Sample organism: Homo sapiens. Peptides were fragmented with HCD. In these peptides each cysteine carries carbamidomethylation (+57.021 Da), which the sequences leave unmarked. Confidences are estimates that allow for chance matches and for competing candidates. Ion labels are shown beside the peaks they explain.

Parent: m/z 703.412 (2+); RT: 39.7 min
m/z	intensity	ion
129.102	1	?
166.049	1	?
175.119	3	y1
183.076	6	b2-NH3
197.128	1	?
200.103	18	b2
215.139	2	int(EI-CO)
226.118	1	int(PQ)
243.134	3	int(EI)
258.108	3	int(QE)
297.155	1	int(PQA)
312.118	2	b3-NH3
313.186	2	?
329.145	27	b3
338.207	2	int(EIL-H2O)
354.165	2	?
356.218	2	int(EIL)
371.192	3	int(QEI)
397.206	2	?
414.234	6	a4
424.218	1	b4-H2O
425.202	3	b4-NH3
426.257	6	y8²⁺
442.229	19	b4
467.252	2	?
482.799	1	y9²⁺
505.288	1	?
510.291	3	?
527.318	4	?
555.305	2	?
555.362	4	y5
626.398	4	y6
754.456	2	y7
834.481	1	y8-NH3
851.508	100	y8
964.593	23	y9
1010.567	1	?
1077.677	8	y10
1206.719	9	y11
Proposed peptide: AQEILPQAPIAVR, almost certain
Calculated mass: 1404.8089 Da; Species: Homo sapiens; Neutral mass: 1404.809 Da